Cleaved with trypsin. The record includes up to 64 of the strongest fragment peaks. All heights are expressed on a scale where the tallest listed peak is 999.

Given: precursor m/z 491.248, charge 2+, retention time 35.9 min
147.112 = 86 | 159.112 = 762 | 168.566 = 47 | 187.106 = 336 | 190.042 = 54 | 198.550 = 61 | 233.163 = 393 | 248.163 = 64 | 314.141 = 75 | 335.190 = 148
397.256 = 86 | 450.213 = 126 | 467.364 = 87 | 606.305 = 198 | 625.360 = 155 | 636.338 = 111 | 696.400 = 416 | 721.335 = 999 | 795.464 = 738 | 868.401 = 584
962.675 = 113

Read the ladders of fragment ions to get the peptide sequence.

A precursor at m/z 491.248 with charge 2+ means a neutral mass of 980.481 Da.

y ladder from the C-terminus, baseline water + proton = 19.018:
y1 147.112: +128.094 = K
y2 248.163: +101.051 = T
y3 335.190: +87.027 = S
y4 450.213: +115.023 = D
y? 606.305: +156.092 = maybe R, or G + V; order not shown
y? 721.335: +115.030 = D
y? 868.401: +147.066 = F
Delta (MH+ - last y): 113.09 = L/I

The steps fix LFD[156.092 Da]DSTK, where a mass stands for residues that they leave open. Leu and Ile weigh the same, so both are written L.

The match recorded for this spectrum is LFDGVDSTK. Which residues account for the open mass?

The gap of 156.092 is GV, calculated 156.090.
Total: 980.481 Da calculated, 980.481 Da from the precursor.

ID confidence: 99%
Ions assigned: y1 147.112; y2 248.163; y3 335.190; y4 450.213; y6 606.305; y7 721.335; y8 868.401; a2 233.163